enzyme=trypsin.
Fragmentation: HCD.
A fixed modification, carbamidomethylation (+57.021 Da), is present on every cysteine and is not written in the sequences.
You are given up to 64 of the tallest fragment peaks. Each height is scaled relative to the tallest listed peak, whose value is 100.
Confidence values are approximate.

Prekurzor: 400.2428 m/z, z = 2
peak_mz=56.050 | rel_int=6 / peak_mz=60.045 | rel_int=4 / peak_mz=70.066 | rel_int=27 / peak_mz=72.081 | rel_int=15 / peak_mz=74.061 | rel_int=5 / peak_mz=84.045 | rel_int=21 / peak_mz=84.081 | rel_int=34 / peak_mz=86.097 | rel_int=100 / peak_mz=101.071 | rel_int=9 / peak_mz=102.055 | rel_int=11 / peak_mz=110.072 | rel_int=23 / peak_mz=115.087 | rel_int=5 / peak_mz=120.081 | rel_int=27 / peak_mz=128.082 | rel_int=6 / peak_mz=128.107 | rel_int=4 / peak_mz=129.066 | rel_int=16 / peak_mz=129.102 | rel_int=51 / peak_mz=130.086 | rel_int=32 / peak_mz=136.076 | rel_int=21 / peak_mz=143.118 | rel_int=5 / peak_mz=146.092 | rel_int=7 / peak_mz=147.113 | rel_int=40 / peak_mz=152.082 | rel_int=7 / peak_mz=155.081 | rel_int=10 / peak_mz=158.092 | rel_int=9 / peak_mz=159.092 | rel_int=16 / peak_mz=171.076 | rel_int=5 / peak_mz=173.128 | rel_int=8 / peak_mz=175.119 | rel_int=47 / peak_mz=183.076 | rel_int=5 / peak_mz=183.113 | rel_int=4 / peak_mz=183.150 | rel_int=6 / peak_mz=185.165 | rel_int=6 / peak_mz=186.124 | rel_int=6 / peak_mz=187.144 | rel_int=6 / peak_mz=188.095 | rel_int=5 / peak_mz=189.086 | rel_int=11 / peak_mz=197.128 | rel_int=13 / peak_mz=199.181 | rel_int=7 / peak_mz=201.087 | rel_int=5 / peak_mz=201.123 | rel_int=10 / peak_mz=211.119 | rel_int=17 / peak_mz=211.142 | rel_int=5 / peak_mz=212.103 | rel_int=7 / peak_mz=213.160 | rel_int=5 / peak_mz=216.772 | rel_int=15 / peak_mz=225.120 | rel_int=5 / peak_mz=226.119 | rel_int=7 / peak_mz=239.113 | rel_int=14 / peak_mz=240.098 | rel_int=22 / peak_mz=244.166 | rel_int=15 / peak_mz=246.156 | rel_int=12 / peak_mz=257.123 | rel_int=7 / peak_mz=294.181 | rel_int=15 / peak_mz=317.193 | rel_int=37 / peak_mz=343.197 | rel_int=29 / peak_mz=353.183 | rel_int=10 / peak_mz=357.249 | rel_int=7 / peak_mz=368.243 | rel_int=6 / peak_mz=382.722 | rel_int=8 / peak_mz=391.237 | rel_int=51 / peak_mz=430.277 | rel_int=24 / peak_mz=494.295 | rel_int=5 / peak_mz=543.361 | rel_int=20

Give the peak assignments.
175.119 (y1) | 246.156 (y2) | 317.193 (y3) | 430.277 (y4) | 543.361 (y5) | 257.123 (b2) | 158.092 (y1-NH3) | 239.113 (b2-H2O) | 240.098 (b2-NH3) | 353.183 (b3-NH3) | 101.071 (a1) | 391.237 (p-H2O++) | 84.045 (immonium Q-NH3) | 86.097 (immonium L/I)

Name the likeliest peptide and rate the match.
1) QQLLAAR, very strong, 98%

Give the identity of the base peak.
That peak, m/z 86.097, is immonium L/I: the immonium ion of leucine or isoleucine.